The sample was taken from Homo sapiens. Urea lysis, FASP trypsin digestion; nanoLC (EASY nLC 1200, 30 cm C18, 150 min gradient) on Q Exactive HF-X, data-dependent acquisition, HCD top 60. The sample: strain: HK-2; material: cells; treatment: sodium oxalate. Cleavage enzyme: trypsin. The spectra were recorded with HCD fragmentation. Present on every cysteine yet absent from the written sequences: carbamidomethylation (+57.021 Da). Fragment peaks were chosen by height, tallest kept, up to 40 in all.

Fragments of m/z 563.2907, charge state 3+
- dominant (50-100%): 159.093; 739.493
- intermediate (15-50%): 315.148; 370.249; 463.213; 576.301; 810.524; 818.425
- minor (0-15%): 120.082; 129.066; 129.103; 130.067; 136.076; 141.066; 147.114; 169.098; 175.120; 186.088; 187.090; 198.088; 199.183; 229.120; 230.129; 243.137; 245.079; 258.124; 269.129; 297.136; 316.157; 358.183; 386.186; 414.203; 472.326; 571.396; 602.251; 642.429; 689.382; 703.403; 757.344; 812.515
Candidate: GGAEVVDEIELLCQR
How sure: 0.99
Chemical formula: C70H118N20O26S
Precursor error: +15.1 ppm
Bonds covered: 8 of 14
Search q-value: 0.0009
Organism: Homo sapiens
Residues the ladder does not order: G1-A3, E4-V5, V6-E8, C13-Q14
Annotated peaks: 175.12: y1, 463.21: y3, 576.30: y4, 689.38: y5, 818.43: y6, 186.09: b3, 414.20: b5, 757.34: b8